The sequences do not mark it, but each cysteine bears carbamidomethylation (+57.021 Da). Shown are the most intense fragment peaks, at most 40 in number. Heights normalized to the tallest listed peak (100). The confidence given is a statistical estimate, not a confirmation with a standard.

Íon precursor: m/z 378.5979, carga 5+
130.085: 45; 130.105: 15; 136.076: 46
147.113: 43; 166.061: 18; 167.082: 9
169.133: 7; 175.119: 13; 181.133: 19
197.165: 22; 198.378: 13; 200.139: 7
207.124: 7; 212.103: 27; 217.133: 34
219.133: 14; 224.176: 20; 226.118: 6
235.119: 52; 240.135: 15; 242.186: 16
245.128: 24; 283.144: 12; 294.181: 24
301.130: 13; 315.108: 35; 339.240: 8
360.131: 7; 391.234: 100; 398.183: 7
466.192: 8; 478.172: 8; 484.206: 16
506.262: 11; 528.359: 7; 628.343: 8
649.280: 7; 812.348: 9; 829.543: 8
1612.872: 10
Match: KIPNPHYFEEKDPFK
Estimated probability: 0.90
Modifications: none | Precursor error: +0.6 ppm | Share of listed intensity explained: 62% | Backbone bonds with an ion: 6 of 14 | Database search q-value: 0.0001 | Taxon: Schistosoma mansoni | Order not fixed by the main ion series: K1-I2, N4-K11
Matched peaks:
147.113 → y1
294.181 → y2
391.234 → y3
506.262 → y4
242.186 → b2
339.240 → b3
130.085 → y1-NH3
224.176 → b2-H2O
207.124 → internal PH-CO
212.103 → internal PN
217.133 → internal PF-CO
235.119 → internal PH
245.128 → internal PF
301.130 → internal HY
398.183 → internal PHY
136.076 → Y immonium

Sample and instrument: Biological source: Schistosoma mansoni. enzyme=trypsin.